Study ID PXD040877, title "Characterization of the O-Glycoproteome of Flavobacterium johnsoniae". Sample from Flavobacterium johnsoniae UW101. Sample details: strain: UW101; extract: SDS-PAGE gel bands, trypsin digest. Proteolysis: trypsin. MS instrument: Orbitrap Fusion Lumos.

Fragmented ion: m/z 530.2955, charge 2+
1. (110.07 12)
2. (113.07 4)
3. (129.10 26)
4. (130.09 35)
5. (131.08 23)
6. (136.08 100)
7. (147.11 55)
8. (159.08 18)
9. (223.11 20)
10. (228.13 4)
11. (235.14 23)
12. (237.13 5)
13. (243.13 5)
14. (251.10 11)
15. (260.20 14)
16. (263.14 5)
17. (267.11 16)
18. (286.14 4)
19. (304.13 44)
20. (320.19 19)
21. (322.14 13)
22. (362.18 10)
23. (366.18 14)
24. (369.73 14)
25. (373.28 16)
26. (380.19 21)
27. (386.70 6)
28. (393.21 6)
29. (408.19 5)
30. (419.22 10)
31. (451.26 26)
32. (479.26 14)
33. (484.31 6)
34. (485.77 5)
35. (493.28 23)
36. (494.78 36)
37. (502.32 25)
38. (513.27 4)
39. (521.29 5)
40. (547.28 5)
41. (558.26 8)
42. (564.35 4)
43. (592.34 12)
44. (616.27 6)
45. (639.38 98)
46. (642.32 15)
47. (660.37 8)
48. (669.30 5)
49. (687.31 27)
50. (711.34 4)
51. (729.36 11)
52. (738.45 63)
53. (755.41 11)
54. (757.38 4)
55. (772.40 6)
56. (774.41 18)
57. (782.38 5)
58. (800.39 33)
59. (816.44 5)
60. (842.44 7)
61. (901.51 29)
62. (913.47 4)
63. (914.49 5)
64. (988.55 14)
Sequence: ASYVHELIK
Estimated confidence: 99%
Lower-ranked matches: none in contention
Mods: none
Calculated mass: 1058.5760 Da
Precursor mass error: +0.4 ppm
Intensity explained: 86%
Backbone bonds with an ion: 8 of 8
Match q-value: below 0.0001
Source protein: Uncharacterized protein (Fjoh_3246, A5FEV3)
Precursor neutral mass: 1058.576 Da
Residues whose order the peaks leave open: none
Assigned peaks: y1 = 147.11, y2 = 260.20, y3 = 373.28, y4 = 502.32, y5 = 639.38, y5++ = 320.19, y6 = 738.45, y6++ = 369.73, y7 = 901.51, y7++ = 451.26, y8 = 988.55, y8++ = 494.78, b2 = 159.08, b3 = 322.14, b5 = 558.26, b6 = 687.31, b7 = 800.39, b8 = 913.47, y1-H2O = 129.10, y1-NH3 = 130.09, y4-H2O = 484.31, y8-H2O++ = 485.77, b3-H2O = 304.13, b6-H2O = 669.30, b7-H2O = 782.38, a2 = 131.08, a7 = 772.40, precursor-H2O++ = 521.29, int(SY-CO) = 223.11, int(YV-CO) = 235.14, int(VH) = 237.13, int(EL) = 243.13, int(SY) = 251.10, int(YV) = 263.14, int(HE) = 267.11, int(HEL-H2O) = 362.18, int(VHE) = 366.18, int(HEL) = 380.19, int(VHEL) = 479.26, int(HELI) = 493.28, immonium H = 110.07, immonium Y = 136.08
Further peaks fit a co-eluting peptide: DGLNLQGTNK (2+, m/z 530.27): b3 = 286.14, y4 = 419.22, b5 = 513.27, y5 = 547.28, y6 = 660.37, y7 = 774.41